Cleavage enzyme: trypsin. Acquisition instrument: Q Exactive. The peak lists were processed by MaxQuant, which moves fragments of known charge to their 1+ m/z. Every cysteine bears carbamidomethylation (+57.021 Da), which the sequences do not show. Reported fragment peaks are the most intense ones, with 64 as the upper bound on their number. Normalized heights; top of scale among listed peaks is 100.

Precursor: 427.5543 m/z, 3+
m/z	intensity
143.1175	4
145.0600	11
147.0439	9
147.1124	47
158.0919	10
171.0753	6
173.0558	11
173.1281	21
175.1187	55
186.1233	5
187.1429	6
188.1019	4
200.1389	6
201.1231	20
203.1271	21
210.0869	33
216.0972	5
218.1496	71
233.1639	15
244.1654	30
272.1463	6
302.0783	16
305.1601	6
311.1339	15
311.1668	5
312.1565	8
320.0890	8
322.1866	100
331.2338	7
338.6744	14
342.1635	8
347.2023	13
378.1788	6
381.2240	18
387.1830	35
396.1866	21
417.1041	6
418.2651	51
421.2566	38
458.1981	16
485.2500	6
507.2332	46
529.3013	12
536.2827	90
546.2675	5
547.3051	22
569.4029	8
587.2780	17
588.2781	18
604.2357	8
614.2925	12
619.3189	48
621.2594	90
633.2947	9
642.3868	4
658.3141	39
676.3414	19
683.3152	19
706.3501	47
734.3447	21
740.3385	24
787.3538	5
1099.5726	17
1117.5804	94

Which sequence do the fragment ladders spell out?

The precursor m/z of 427.5543 at charge 3+ translates to a neutral mass of 1279.641 Da.

y fragments, read from the C-terminus, starting with one water and one proton (19.018):
y1 147.1124: +128.0946 = K
y2 218.1496: +71.0372 = A
y3 331.2338: +113.0842 = L/I
y4 418.2651: +87.0313 = S
y5 547.3051: +129.0400 = E
y ion 1117.5804: +570.2753 = unidentified residues
From the last y ion to the whole peptide (MH+): 163.07 = Y

b-ion series, N-terminus onward, starting at 1.007 (a proton):
b ion 621.2594: +620.2521 = unidentified residues
b ion 734.3447: +113.0853 = L/I

Between the cleavages of b 621.2594 and y 1117.5804, by the precursor mass: 457.18 = unidentified residues

From these steps alone: Y[457.18]LESLAK. L = Leu or Ile.

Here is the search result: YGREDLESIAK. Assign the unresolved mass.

457.18 Da is GRED, whose residues add up to 457.192.
Total: 1279.641 Da calculated, 1279.641 Da from the precursor.

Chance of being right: 0.99
Peak labels: 147.1124 (y1), 218.1496 (y2), 331.2338 (y3), 418.2651 (y4), 547.3051 (y5), 1117.5804 (y10), 621.2594 (b5), 311.1339 (b5++), 734.3447 (b6), 200.1389 (y2-H2O), 201.1231 (y2-NH3), 529.3013 (y5-H2O), 642.3868 (y6-H2O), 322.1866 (y6-NH3++), 1099.5726 (y10-H2O), 604.2357 (b5-NH3), 706.3501 (a6), 458.1981 (int(GRED))